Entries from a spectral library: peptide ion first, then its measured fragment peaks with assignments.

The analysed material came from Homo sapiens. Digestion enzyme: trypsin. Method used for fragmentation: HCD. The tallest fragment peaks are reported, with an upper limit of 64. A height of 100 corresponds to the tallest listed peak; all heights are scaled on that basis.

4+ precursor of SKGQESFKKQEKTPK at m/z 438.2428
102.056 6 = E immonium
110.072 2
116.071 6
120.081 6 = F immonium
129.066 3
129.103 100 = y1-H2O
147.113 7 = y1
169.061 9
171.113 3
186.087 15
198.124 3 = b2-H2O
199.108 2 = b2-NH3
216.135 8 = b2
226.155 3 = y2-H2O
244.166 11 = y2
345.215 2 = y3
365.868 2
368.357 2
378.872 7
379.831 8
392.814 2
393.807 2
396.883 6
397.841 18
406.821 2
407.571 2 = y10+++
407.906 3 = y10+++ M+1
420.751 2 = y7-H2O++
425.229 2
425.482 3
428.327 2
429.756 3 = y7++
433.741 10 = prec-H2O++++
433.990 13 = prec-NH3++++
440.314 2
447.281 2
455.802 4
456.777 9
473.779 6
474.784 6
481.265 5
484.799 2 = y8-H2O++
487.603 3
487.934 7
493.805 5 = y8++
494.596 3
494.925 9
500.273 2
500.600 8
506.277 3
506.607 13
512.280 24 = y13+++
543.295 2
549.301 3
555.311 5
558.328 2 = y9-H2O++
567.338 6 = y9++
602.348 2 = y5
610.855 12 = y10++
666.367 3 = y11-H2O++
666.870 8
675.376 22 = y11++
695.362 2
704.372 3
Confidence in the match: 0.99

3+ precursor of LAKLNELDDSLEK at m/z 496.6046
111.045 6
120.081 4
127.087 6
129.103 64 = y1-H2O
130.087 7 = y1-NH3
136.076 4
144.461 5
146.314 5
147.113 23 = y1
157.134 16 = a2
170.306 5
185.130 8 = b2
197.130 6
200.140 12 = int AK
201.126 7 = int SL
213.993 7
218.930 6
231.061 9 = int DD
240.136 9
240.211 6
249.595 5
258.145 28 = y2-H2O
272.971 28
276.156 15 = y2
295.205 6
298.140 7
300.083 6
335.202 7 = b6++
357.180 8 = int LNE
389.238 8 = y3
404.772 7
459.813 14
476.271 50 = y4
477.824 38
548.986 7
556.308 8
591.300 50 = y5
642.751 8
657.946 8
669.396 33 = b6
706.331 100 = y6
754.922 10
819.410 29 = y7
1029.900 8
1062.505 28 = y9
1148.672 9
1175.568 14 = y10
Confidence in the match: 0.99

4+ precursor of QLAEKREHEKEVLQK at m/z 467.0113
101.072 8 = a1
102.055 6 = E immonium
110.072 15 = H immonium
129.066 5
129.102 57 = y1-H2O
130.065 3
130.086 16 = y1-NH3
147.113 21 = y1
181.108 3
196.145 6
197.129 18
209.104 4
214.155 8 = a2
240.135 9
242.150 5 = b2
248.160 5
257.161 5 = y2-H2O
258.145 8 = y2-NH3
275.171 7 = y2
370.882 14
388.256 10 = y3
388.894 6
407.823 5
411.223 8
411.554 10
424.220 6 = b4-H2O
430.850 8
448.234 4
448.566 5
448.862 6
454.237 3
454.567 8
458.254 11
458.502 9
462.509 61 = prec-H2O++++
462.758 100 = prec-NH3++++
463.008 72 = prec-NH3++++ M+1
475.272 14 = y11+++
478.259 6
478.592 7
487.259 4
487.324 7 = y4
487.762 4 = b8-H2O++
487.926 3
488.255 10 = b8-NH3++
515.954 9
518.288 5 = y12+++
524.955 5
525.289 5
536.293 5
541.966 23 = y13+++
552.283 4 = b9-H2O++
552.779 8 = b9-NH3++
561.967 4
573.979 4
579.662 5 = y14+++
579.995 5 = y14+++ M+1
616.370 8 = y5
616.672 8
616.826 7 = b10-NH3++
672.340 5
681.346 5 = b11-NH3++
730.879 6 = b12-NH3++
787.425 5 = b13-NH3++
Confidence in the match: 0.99